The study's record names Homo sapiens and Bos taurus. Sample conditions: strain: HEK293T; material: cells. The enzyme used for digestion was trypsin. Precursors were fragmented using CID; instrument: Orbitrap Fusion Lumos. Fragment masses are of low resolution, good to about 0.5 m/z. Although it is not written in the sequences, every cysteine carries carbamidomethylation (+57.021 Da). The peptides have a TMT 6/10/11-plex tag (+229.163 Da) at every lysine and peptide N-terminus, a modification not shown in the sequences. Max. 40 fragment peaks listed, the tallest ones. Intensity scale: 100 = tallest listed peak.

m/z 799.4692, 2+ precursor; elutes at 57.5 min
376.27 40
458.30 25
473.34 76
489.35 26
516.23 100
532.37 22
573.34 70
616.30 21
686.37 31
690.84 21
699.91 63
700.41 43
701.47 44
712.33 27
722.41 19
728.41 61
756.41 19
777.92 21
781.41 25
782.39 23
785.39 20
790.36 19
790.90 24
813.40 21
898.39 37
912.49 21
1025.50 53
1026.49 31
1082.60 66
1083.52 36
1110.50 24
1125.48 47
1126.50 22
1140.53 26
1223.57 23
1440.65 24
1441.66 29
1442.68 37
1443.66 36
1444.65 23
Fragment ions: none made
Interpretation: no confident match
Precursor neutral mass: 1596.924 Da